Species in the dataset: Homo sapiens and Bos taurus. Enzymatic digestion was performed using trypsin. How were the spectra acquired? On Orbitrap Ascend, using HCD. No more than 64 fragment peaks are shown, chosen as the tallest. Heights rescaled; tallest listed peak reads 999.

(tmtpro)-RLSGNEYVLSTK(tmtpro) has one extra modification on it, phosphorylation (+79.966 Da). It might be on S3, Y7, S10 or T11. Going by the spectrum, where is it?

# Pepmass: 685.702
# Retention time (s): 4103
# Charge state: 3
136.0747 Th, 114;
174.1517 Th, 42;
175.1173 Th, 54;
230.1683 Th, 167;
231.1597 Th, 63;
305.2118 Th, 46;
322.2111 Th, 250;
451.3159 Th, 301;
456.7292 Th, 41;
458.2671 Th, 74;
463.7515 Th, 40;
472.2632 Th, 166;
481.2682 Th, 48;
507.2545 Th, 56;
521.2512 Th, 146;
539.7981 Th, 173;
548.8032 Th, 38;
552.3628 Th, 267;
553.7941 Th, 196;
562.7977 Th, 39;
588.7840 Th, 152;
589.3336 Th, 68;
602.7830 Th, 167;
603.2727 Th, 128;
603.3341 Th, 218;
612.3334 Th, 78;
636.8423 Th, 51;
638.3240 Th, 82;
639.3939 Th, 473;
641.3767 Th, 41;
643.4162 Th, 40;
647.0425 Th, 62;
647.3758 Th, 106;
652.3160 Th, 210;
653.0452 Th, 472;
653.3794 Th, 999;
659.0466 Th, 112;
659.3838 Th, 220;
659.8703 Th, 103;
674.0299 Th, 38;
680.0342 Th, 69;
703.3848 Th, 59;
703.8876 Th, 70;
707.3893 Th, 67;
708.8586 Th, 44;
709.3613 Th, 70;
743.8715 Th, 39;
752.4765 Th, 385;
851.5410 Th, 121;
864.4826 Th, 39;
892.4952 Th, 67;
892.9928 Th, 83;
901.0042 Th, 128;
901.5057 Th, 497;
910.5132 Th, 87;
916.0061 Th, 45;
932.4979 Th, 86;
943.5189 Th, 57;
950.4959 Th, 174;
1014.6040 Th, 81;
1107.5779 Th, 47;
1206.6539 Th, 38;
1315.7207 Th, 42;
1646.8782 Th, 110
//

Checked against b5^2+ at 456.7292, b6^2+ at 521.2512 and y6 at 1014.6040: S3 fits, no fit for Y7. When tested against y3 at 639.3939, b8^2+ at 652.3160 and y4 at 752.4765, the placement at S3 holds and the placement at S10 does not. Evidence: y2 at 552.3628, y3 at 639.3939 and y4 at 752.4765. Fits S3. Does not fit T11. The location is S3: (tmtpro)-RLS(ph)GNEYVLSTK(tmtpro).

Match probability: 0.99
Fragment annotation:
immonium Y 136.0747
b1^2+ 231.1597
whole tag 305.2118
b3-H3PO4^2+ 322.2111
y1 451.3159
b5^2+ 456.7292
b6-H3PO4^2+ 472.2632
b6^2+ 521.2512
y2 552.3628
b7-H3PO4^2+ 553.7941
b7^2+ 602.7830
b8-H3PO4^2+ 603.3341
y3 639.3939
b3-H3PO4 643.4162
b8^2+ 652.3160
prec-H3PO4^3+ 653.0452
prec-H3PO4^3+ iso1 653.3794
b9-H3PO4^2+ 659.8703
prec-NH3^3+ 680.0342
b10-H3PO4^2+ 703.3848
b10-H3PO4^2+ iso1 703.8876
b9^2+ 708.8586
b9^2+ iso1 709.3613
y4 752.4765
y5 851.5410
b6-H3PO4 943.5189
y6 1014.6040